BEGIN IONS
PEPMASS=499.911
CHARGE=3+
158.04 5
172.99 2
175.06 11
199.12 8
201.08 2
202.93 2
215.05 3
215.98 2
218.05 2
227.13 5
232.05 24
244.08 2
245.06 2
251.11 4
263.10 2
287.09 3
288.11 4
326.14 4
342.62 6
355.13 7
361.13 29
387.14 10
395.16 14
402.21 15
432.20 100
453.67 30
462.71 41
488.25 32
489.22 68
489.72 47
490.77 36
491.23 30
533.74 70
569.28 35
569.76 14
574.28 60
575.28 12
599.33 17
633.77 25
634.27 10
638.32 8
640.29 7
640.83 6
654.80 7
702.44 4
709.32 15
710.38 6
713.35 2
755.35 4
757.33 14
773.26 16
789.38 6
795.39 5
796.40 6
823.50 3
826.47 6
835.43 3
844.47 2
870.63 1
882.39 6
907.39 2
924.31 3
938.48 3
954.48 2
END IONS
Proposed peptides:
#1 ANHAMIASQAAAEGR, very high, 99%
Modified residues: none; Molecular formula: C60H100N22O21S; Calculated monoisotopic mass: 1496.7154 Da; Cleavages seen: 9 of 14; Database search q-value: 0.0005; Precursor neutral mass: 1496.711 Da
Annotated peaks:
- y1+, 175.06
- y2-NH3+, 215.05
- y2+, 232.05
- b5++, 263.10
- y7-H2O++, 342.62
- b7++, 355.13
- y3+, 361.13
- y8++, 395.16
- y4+, 432.20
- b9-H2O++, 453.67
- b9++, 462.71
- b10-H2O++, 489.22
- b11++, 533.74
- b12++, 569.28
- y6+, 574.28
- y6+ isotope, 575.28
- b13++, 633.77
- b6+, 638.32
- y7+, 702.44
- b7+, 709.32
- b7+ isotope, 710.38
- y8+, 789.38
- b8+, 796.40
- b9+, 924.31

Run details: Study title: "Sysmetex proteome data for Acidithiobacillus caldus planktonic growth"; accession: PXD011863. Taxonomy: Acidithiobacillus caldus. Cells pelleted, proteins acetone-precipitated, urea/thiourea dissolved, reduced, alkylated, digested with LysC and trypsin, STAGE-tip cleanup; nanoUPLC HSS T3 C18, 180 min gradient, LTQ Orbitrap Elite positive mode, CID ion-trap MS/MS. Recorded for this sample: material: planktonic cells. The peptides come from proteins digested with trypsin. Mass spectrometer used: LTQ Orbitrap Elite. Fragment tolerance: 0.5 m/z.